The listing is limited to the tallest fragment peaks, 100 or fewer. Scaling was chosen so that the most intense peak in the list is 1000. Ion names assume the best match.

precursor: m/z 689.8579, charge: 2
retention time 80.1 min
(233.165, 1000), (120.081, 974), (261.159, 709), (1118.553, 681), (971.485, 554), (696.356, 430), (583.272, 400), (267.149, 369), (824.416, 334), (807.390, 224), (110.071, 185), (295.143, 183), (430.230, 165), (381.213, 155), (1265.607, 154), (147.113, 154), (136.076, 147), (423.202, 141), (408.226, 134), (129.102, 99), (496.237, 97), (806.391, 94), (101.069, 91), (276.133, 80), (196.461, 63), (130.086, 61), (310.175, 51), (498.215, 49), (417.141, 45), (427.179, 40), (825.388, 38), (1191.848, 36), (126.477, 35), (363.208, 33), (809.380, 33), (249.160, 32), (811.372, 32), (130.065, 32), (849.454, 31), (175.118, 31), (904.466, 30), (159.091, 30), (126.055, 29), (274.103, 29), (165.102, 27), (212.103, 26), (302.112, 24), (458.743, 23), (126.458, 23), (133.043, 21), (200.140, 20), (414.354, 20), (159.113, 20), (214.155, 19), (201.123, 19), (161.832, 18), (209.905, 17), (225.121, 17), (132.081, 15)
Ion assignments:
ion	m/z
Imm-Q	101.069
Imm-F	120.081
y1-H2O	129.102
y1-NH3	130.086
Imm-Y	136.076
y1	147.113
int IS	201.123
a2	233.165
b2	261.159
int FF-CO	267.149
int SDA	274.103
int FQ	276.133
int FF	295.143
y2	310.175
y3	381.213
b3	408.226
int FFQ	423.202
y4	496.237
y5	583.272
y6	696.356
y7-NH3	807.390
y7	824.416
y8	971.485
y9	1118.553
y10	1265.607
Suggested sequence: IFFFQISDAYK
ID confidence: 99%
Precursor error: +3.2 ppm
Bond coverage: 10 of 10
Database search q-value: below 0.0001
From protein: Xylose isomerase-like TIM barrel domain-containing protein (SMACR_01517, A0A8S8ZCJ0)
Residues whose order the peaks leave open: none

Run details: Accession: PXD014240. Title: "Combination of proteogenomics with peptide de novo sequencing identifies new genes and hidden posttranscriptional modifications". The sample derives from Sordaria macrospora. Sample details: strain: R19027 (wild type); genotype: wild type; genome: PRJNA391581; material: mycelium; time: 7 days; medium: BMM liquid medium; method: trypsin digestion, pH 8. The sample was digested using trypsin.